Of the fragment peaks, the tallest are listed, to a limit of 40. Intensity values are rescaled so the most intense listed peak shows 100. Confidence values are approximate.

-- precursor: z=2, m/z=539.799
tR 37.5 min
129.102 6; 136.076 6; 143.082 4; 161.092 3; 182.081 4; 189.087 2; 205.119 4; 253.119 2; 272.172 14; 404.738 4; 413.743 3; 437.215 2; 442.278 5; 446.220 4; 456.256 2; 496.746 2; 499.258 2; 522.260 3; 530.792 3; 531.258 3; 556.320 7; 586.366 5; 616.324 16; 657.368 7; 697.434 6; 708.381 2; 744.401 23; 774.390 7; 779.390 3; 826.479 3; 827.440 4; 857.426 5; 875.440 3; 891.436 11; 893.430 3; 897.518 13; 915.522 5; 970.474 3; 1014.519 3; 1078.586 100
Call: LARDLKEAY
Posterior probability: 98%
Monoisotopic mass: 1077.5819 Da
Bond coverage: 4 of 8
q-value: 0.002
Source protein: GATOR1 complex protein NPRL3 (NPRL3, Q12980)
Protein positions: 200-208
Residues whose order the peaks leave open: L1-D4, L5-K6
Marked peaks:
| m/z | ion |
|---|---|
| 136.076 | imm(Y) |
| 182.081 | y1+ |
| 253.119 | y2+ |
| 404.738 | b7-H2O++ |
| 413.743 | b7++ |
| 456.256 | b4+ |
| 530.792 | precursor-H2O++ |
| 697.434 | b6+ |
| 826.479 | b7+ |
| 897.518 | b8+ |
| 1078.586 | precursor+ |

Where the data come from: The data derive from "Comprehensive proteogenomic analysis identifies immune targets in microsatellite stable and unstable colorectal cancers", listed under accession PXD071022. This sample is of Homo sapiens origin. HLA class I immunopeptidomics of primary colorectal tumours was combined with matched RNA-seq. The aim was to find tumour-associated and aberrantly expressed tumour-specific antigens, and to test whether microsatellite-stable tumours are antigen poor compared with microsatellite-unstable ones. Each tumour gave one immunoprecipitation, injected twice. Proteolytic digestion was not part of the sample preparation. Measurements were performed with Orbitrap Ascend as the instrument.